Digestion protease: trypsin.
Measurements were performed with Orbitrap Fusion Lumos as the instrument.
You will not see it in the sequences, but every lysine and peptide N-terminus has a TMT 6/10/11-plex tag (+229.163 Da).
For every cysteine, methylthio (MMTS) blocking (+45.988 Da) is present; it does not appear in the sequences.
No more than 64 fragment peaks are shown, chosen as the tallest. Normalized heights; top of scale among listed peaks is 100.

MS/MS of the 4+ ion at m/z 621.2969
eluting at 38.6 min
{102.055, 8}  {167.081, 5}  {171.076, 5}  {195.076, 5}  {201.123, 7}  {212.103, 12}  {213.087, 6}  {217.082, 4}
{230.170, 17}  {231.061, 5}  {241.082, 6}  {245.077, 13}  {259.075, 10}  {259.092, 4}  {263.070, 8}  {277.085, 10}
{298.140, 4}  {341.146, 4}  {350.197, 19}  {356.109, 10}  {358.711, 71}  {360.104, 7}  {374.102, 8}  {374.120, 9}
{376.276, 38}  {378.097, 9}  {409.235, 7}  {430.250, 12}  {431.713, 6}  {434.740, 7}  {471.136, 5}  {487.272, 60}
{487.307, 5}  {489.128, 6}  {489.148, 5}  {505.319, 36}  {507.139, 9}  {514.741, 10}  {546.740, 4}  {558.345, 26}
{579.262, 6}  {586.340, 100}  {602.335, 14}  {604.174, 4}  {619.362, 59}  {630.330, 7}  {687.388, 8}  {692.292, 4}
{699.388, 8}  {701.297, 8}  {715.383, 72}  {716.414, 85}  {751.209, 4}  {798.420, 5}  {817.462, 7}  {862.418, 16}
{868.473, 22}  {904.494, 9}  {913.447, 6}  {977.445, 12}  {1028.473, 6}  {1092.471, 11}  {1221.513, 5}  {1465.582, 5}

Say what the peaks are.
376.276 [y1 +K] | 505.319 [y2 +E] | 619.362 [y3 +N] | 716.414 [y4 +P] | 358.711 [y4++] | 817.462 [y5 +T] | 409.235 [y5++] | 904.494 [y6 +S] | 430.250 [b2 +EA] | 487.272 [b3 +G] | 586.340 [b4 +V] | 715.383 [b5 +E] | 862.418 [b6 +M[Oxidation]] | 977.445 [b7 +D] | 1092.471 [b8 +D] | 1221.513 [b9 +E] | 1465.582 [b11 +ED] | 487.307 [y2-H2O] | 602.335 [y3-NH3] | 699.388 [y4-NH3] | 350.197 [y4-NH3++] | 798.420 [b6-CH4SO] | 913.447 [b7-CH4SO] | 1028.473 [b8-CH4SO] | 558.345 [a4] | 687.388 [a5] | 201.123 [internal LS] | 212.103 [internal PN] | 217.082 [internal DE-CO] | 231.061 [internal DD] | 241.082 [internal EE-H2O] | 245.077 [internal DE] | 259.075 [internal EM[Oxidation]-H2O] | 259.092 [internal EE] | 263.070 [internal M[Oxidation]D] | 277.085 [internal EM[Oxidation]] | 341.146 [internal PNE] | 356.109 [internal DEE-H2O] | 360.104 [internal DDE] | 374.120 [internal DEE] | 378.097 [internal M[Oxidation]DD] | 489.148 [internal DDEE] | 507.139 [internal EM[Oxidation]DD] | 102.055 [imm E] | 230.170 [intact tag]

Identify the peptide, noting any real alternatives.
{"EAGVEM[Oxidation]DDEEDLSTPNEK": "99%"}

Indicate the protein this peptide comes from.
Aspartate--tRNA ligase, cytoplasmic (Dars1, Q922B2), residues 357 to 374.

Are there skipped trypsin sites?
There are none.

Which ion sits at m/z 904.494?
Ion y6 is the peak at m/z 904.494: the last 6 residues (STPNEK), charge 1+.

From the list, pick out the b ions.
b2, b3, b4, b5, b6, b7, b8, b9 and b11.